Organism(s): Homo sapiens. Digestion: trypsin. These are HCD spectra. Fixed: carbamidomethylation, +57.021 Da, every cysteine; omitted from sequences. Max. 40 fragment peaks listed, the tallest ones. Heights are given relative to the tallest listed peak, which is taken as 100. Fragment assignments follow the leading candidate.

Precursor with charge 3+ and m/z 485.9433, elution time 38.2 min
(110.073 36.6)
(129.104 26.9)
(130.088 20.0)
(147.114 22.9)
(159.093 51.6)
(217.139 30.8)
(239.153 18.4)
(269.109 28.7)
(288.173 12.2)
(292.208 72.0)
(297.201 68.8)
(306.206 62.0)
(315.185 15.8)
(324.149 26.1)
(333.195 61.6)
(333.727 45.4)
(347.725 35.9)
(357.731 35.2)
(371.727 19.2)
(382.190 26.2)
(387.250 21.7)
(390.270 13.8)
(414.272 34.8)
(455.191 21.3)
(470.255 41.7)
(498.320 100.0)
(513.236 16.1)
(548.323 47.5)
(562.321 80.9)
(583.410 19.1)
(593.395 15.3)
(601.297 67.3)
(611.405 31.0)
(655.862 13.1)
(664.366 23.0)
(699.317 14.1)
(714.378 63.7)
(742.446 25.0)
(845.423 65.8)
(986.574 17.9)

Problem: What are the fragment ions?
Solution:
147.114	y1 +K
333.195	y2 +W
470.255	y3 +H
601.297	y4 +M
714.378	y5 +I
845.423	y6 +M
498.320	b4
611.405	b5 +L
306.206	b5++
742.446	b6 +M
371.727	b6++
986.574	b8 +IM
562.321	b9++ +H
129.104	y1-H2O
130.088	y1-NH3
315.185	y2-H2O
239.153	b2-NH3
593.395	b5-H2O
297.201	b5-H2O++
583.410	a5
269.109	int MH
324.149	int HW
455.191	int MHW
513.236	int MIMH
110.073	Imm-H
159.093	Imm-W

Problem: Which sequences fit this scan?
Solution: VRNKLMIMHWK, 99%

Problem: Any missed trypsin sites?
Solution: Missed after R2 and K4; count 2.